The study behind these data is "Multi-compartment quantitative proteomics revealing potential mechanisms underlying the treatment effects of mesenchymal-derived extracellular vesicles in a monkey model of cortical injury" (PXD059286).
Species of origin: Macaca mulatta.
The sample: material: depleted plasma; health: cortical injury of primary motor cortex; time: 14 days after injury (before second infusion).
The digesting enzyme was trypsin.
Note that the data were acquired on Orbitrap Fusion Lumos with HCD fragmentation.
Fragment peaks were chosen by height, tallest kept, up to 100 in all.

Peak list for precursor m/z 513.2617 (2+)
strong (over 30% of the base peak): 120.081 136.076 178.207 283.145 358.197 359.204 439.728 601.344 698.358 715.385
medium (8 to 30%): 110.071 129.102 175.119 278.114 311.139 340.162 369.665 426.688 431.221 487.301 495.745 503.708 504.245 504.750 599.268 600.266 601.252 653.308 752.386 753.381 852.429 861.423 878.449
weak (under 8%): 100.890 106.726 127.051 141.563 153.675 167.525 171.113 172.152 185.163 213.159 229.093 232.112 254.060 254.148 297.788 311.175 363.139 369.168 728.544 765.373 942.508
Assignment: FYNNKPSR, probability 0.99
Mods: none
Chemical formula: C46H68N14O13
Precursor mass error: -0.2 ppm
Backbone bonds with an ion: 6 of 7
Stretches of unproven order: P6-S7
Fragment annotation:
y6 715.385
a2 283.145
y3 359.204
imm(F) 120.081
y7++ 439.728
imm(Y) 136.076
y6++ 358.197
y6-NH3 698.358
y5 601.344
b2 311.139
y4 487.301
parent-NH3++ 504.750
y1 175.119
y7 878.449
int(YN) 278.114
y7-NH3 861.423
int(NN) 229.093